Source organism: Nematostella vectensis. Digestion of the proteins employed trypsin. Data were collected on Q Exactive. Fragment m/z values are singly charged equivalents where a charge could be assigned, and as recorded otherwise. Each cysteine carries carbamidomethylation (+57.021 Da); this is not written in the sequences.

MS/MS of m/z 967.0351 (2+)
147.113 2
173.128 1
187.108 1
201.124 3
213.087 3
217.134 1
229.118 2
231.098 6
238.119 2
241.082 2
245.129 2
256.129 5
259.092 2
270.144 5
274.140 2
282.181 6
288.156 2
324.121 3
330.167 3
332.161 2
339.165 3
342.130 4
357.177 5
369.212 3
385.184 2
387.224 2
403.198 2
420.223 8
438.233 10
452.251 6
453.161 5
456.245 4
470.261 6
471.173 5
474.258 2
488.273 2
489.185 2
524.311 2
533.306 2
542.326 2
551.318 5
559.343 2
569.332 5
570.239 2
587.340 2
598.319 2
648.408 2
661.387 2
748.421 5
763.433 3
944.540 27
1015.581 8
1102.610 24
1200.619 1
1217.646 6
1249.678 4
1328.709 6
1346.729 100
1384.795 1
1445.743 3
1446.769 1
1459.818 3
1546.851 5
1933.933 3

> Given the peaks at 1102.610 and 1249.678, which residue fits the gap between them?
A residue mass of 147.068, that of phenylalanine (F), matches the observed gap of 147.068.

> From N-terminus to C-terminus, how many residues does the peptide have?
19 residues long.

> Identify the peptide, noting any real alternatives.
VSSLSLPFSAPVSSNLTVK, 99%

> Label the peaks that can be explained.
147.11 -> y(1), 173.13 -> internal-SL-CO, 187.11 -> b(2), 201.12 -> internal-SL, 217.13 -> internal-PF-CO, 245.13 -> internal-PF, 256.13 -> b(3)-H2O, 270.14 -> internal-SSL-H2O, 274.14 -> b(3), 288.16 -> internal-SSL, 332.16 -> internal-PFS, 369.21 -> b(4)-H2O, 387.22 -> b(4), 403.20 -> internal-PFSA, 456.25 -> b(5)-H2O, 474.26 -> b(5), 559.34 -> a(6), 569.33 -> b(6)-H2O, 587.34 -> b(6), 598.32 -> internal-PVSSNL, 661.39 -> y(6), 748.42 -> y(7), 944.54 -> y(9), 1015.58 -> y(10), 1102.61 -> y(11), 1249.68 -> y(12), 1328.71 -> y(13)-H2O, 1346.73 -> y(13), 1459.82 -> y(14), 1546.85 -> y(15)

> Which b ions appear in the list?
b2, b3, b4, b5 and b6.